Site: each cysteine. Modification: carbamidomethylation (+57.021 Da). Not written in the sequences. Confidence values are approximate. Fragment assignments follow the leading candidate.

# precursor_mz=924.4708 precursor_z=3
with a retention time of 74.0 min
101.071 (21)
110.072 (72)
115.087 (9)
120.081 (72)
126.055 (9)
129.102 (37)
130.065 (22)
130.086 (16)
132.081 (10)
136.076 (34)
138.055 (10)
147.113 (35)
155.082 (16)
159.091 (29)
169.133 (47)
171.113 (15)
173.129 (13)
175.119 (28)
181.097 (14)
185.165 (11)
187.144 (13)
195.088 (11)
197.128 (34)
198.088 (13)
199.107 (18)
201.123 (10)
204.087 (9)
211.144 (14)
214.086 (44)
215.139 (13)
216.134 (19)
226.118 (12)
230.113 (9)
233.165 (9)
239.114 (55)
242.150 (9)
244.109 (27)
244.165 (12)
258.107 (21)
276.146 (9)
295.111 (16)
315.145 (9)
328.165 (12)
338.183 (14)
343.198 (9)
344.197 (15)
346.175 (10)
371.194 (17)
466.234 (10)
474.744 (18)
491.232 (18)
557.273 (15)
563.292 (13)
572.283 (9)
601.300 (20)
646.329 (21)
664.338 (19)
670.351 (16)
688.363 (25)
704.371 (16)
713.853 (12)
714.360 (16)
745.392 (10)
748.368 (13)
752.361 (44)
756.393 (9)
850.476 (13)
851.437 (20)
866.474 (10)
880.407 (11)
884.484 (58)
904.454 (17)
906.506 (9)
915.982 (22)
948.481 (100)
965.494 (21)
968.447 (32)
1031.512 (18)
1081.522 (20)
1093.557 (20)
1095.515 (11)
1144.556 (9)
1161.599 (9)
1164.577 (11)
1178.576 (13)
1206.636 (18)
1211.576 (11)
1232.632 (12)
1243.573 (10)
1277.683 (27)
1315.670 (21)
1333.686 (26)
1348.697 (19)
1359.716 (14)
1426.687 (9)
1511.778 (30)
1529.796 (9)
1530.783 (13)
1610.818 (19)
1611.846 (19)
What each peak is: y1 147.113, y4 466.234, y7 752.361, y8 851.437, y9 948.481, y9^2+ 474.744, y10 1095.515, y15 1610.818, b3 258.107, b4 371.194, b5 557.273, b6 670.351, b8 904.454, b11 1161.599, b12 1232.632, b13 1333.686, b15 1529.796, y1-18 129.102, y1-17 130.086, y7-64 688.363, y9-64 884.484, y10-64 1031.512, b13-18 1315.670, b15-18 1511.778, b15-18^2+ 756.393, a2 101.071, a3 230.113, a4 343.198, int. PVF 344.197, int. PVFM[+15.9949] 491.232, int. PHGTVA 563.292, H immonium 110.072, F immonium 120.081, W immonium 159.091
Rank 1: AGELWLPHGTVATPVFM[+15.9949]PVGTQATM[+15.9949]K, probability 0.99
Modifications: oxidation on M17 and oxidation on M25 | Elemental formula: C125H195N31O36S2 | Mass error: +3.0 ppm | Matched intensity: 44% | Bonds covered: 15 of 25 | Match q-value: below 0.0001 | Source protein: Queuine tRNA-ribosyltransferase catalytic subunit 1 (QTRT1, Q9BXR0) | Precursor neutral mass: 2770.391 Da | Order taken from the database: A1-E3, P7-H8, G9-V11, P14-V15, G20-Q22, A23-M25

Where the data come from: Sample source (organism): Homo sapiens. The sample: strain: VCaP; material: prostate cancer cell line. Protease: trypsin. Note that the data were acquired on Q Exactive Plus with HCD fragmentation.